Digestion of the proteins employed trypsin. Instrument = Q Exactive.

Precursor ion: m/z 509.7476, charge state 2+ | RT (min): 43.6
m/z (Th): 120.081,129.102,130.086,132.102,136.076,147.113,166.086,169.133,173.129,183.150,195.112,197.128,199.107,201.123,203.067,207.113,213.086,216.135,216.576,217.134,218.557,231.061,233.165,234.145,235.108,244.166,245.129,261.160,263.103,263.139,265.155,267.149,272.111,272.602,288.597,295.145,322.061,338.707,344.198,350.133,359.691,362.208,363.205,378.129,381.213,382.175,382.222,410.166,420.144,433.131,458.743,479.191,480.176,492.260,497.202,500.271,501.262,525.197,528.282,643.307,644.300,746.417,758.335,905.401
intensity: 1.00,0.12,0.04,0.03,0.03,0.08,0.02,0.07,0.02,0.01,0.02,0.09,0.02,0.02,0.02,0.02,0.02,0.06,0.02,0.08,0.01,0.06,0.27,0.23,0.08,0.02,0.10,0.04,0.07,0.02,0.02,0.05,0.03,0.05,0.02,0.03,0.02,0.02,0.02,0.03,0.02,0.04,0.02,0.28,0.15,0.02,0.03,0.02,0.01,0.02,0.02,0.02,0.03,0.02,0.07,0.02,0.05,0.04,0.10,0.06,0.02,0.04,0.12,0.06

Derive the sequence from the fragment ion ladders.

Taking the precursor at m/z 509.7476 with its charge of 2+, we get a neutral mass of 1017.481 Da.

y series, read from the C-terminus, beginning at water plus a proton (19.018):
y1 147.113: +128.095 = K
y2 234.145: +87.032 = S
y3 381.213: +147.068 = F
y4 528.282: +147.069 = F
y5 643.307: +115.025 = D
y6 758.335: +115.028 = D
y7 905.401: +147.066 = F
The last y ion falls 113.09 short of MH+, which corresponds to L/I

The matched peptide is LFDDFFSK, calculated mass 1017.481 Da. Telling L from I takes more than these masses.

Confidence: 0.99
Peak assignments: 120.081: immonium F, 129.102: y1-H2O, 130.086: y1-NH3, 147.113: y1, 203.067: internal DD-CO, 207.113: internal FS-CO, 216.135: y2-H2O, 231.061: internal DD, 233.165: a2, 234.145: y2, 235.108: internal FS, 261.160: b2, 263.103: internal FD, 267.149: internal FF-CO, 295.145: internal FF, 363.205: y3-H2O, 378.129: internal FDD, 381.213: y3, 382.175: internal FFS, 497.202: internal DFFS, 525.197: internal FDDF, 528.282: y4, 643.307: y5, 758.335: y6, 905.401: y7